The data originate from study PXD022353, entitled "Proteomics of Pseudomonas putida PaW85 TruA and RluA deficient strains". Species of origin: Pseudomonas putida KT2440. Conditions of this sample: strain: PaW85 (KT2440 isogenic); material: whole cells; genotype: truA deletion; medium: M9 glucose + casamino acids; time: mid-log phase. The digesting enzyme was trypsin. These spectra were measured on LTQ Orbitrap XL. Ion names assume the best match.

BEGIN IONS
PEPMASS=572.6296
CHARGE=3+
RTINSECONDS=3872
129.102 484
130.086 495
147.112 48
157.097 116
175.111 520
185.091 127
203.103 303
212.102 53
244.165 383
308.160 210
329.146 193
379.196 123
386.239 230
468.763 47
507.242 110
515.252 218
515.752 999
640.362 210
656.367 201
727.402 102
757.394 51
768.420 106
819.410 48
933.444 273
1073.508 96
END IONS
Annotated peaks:
ion	m/z
y1 +K	147.112
y4 +PAA	386.239
y7 +GVN	656.367
y8 +A	727.402
y11 +C[+57.0215]AD	1073.508
y15^2	757.394
b2 +TT	203.103
y1-H2O	129.102
y1-NH3	130.086
b2-H2O	185.091
a2	175.111
Ranked matches:
1) TTAQKIC[+57.0215]ADAGVNPAAK [90%]
Elemental formula: C71H122N22O25S; Mass error: -0.1 ppm; Intensity explained: 46%; Bond coverage: 6 of 16; Protein match: Small ribosomal subunit protein uS13 (rpsM, Q88QL3); Taxon: Pseudomonas putida; Precursor neutral mass: 1714.867 Da